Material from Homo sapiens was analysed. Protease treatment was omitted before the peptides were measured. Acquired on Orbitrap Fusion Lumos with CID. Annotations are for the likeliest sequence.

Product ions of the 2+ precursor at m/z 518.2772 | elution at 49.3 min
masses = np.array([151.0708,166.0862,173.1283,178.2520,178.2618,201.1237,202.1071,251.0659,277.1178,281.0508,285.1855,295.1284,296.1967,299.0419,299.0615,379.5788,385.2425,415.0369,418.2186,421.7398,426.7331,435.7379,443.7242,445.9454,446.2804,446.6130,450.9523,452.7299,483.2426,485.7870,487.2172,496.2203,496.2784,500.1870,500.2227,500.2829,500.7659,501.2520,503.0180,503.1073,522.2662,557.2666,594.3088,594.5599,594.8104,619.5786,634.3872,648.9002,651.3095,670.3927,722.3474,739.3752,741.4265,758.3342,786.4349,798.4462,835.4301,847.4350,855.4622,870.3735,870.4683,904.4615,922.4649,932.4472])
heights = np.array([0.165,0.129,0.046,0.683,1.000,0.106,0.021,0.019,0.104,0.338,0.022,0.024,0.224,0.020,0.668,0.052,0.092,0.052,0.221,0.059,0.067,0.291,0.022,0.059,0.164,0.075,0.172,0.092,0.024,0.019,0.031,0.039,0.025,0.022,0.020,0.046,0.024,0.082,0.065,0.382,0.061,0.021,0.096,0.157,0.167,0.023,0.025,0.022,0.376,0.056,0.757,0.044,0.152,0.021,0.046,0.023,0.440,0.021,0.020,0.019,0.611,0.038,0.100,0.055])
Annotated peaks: y1 = 166.0862, a2 = 173.1283, b2 = 201.1237, y2-H2O = 277.1178, y2 = 295.1284, b3-H2O = 296.1967, b4 = 385.2425, y7(2+) = 418.2186, b8-H2O(2+) = 426.7331, b8(2+) = 435.7379, y8-H2O(2+) = 452.7299, b5-H2O = 496.2784, y4 = 522.2662, y5 = 651.3095, b6 = 670.3927, y6 = 722.3474, b7 = 741.4265, y7 = 835.4301, b8 = 870.4683, y8 = 922.4649
Proposed peptide: LSIAERAEF
ID confidence: 0.99
Mods: none
Calculated monoisotopic mass: 1034.5397 Da
Cleavages seen: 8 of 8
Residues the ladder does not order: none